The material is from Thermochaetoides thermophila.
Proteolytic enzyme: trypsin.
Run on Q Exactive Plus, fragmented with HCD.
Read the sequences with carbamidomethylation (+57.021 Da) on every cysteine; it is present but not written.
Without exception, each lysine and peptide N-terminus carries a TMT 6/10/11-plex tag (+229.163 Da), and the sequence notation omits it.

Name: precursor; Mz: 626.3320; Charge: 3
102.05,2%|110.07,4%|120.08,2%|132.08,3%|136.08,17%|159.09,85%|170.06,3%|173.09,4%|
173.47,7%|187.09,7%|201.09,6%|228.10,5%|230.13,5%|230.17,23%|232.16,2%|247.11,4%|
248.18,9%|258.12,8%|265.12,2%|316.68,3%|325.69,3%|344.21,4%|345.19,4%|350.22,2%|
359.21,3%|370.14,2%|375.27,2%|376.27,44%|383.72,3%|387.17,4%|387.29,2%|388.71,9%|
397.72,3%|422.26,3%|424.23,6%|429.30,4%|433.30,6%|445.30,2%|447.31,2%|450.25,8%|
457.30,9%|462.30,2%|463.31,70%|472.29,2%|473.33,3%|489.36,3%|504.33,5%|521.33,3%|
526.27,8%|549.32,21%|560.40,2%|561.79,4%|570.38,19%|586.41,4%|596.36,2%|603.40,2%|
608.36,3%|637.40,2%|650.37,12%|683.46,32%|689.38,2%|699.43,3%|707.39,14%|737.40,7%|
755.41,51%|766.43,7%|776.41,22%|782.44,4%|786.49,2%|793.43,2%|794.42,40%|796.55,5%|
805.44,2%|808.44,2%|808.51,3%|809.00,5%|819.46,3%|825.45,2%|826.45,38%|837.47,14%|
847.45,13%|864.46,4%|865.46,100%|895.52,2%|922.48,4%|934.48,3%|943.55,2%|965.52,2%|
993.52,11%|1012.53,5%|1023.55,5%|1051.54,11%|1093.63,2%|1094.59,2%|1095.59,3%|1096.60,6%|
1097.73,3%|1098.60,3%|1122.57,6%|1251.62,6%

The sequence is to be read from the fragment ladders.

The precursor, m/z 626.3320 with charge state 3+, has neutral mass 1875.974 Da.

y ions read from the C-terminal end; the starting point is water plus a proton (19.018):
y1 376.27: +357.25 = K(+229.16)
y2 463.31: +87.04 = S
y4 755.41: +292.10 = a gap that could be E + Y
y5 826.45: +71.04 = A
y6 1012.53: +186.08 = W
Beyond the last y ion, up to the whole peptide (MH+): 864.45 = a gap that this step does not resolve

b ladder as read from the N-terminus, with a proton (1.007) as the base:
b2 450.25: +449.24 = a gap that could be G + Y, after taking off the terminal +229.16
b3 549.32: +99.07 = V
b4 650.37: +101.05 = T
b5 707.39: +57.02 = G
b6 794.42: +87.03 = S
b7 865.46: +71.04 = A
b8 1051.54: +186.08 = W
b9 1122.57: +71.03 = A
b10 1251.62: +129.05 = E
MH+ - H2O - last b ion: 607.35 = a gap that this step does not resolve

Joining the ladders at b 1251.62 and y 463.31: 163.06 = Y

What the steps support is {449.24}VTGSAWAEYSK; they leave the rest open.

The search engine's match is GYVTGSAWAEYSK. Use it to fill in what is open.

The gap of 449.24 is (tmt)-GY, calculated 449.248.
Whole peptide: calculated 1875.977 Da, measured 1875.974.

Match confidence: 0.99
Assignments: immonium E = 102.05, immonium Y = 136.08, immonium W = 159.09, internal-AE-CO = 173.09, internal-AE = 201.09, internal-AW-CO = 230.13, intact tag = 230.17, y2++ = 232.16, internal-AW = 258.12, y1 = 376.27, internal-WAE = 387.17, a2 = 422.26, y2-H2O = 445.30, b2 = 450.25, y2 = 463.31, a3 = 521.33, b3 = 549.32, y3-H2O = 608.36, b4 = 650.37, b5-H2O = 689.38, b5 = 707.39, y4-H2O = 737.40, y4 = 755.41, a6 = 766.43, b6-H2O = 776.41, b6 = 794.42, y5-H2O = 808.44, y5 = 826.45, a7 = 837.47, b7-H2O = 847.45, b7 = 865.46, y6 = 1012.53, a8 = 1023.55, b8 = 1051.54, b9 = 1122.57, b10 = 1251.62